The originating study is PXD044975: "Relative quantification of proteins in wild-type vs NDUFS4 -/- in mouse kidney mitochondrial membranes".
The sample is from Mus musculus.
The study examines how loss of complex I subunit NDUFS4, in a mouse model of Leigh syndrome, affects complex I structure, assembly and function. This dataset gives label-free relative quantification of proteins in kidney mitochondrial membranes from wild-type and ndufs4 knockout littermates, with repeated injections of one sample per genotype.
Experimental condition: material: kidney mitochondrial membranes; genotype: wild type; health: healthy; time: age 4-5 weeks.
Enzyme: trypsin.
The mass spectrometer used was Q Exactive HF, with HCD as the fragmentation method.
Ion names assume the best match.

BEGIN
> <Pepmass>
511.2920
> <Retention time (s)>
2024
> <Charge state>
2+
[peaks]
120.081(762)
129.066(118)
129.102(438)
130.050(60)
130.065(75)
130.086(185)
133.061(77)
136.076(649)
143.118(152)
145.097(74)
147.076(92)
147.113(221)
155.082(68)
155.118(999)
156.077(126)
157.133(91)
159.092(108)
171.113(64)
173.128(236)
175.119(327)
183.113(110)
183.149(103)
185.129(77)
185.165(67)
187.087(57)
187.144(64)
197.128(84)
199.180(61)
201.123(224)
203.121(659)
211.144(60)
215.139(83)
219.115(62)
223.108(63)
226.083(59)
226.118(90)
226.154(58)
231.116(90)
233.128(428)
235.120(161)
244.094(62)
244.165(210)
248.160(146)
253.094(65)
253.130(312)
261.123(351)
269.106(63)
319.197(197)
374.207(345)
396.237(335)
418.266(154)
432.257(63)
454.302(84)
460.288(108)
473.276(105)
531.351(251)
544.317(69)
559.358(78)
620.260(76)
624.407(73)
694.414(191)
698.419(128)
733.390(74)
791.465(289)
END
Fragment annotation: y1-H2O at 129.10 | y1-NH3 at 130.09 | Imm-Y at 136.08 | y1 at 147.11 | y4-NH3++ at 201.12 | a2 at 203.12 | b2 at 231.12 | y2 at 248.16 | y3 at 319.20 | internal PYL at 374.21 | y7++ at 396.24 | y4 at 418.27 | internal PYLV at 473.28 | y5 at 531.35 | y6 at 694.41 | y7 at 791.47
Suggested sequence: VMPYLVATK, confident
Calculated monoisotopic mass: 1020.5678 Da
Explained intensity: 39%
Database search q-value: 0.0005
Taxon: Mus musculus
Precursor neutral mass: 1020.569 Da
Termini: one end was not made by the enzyme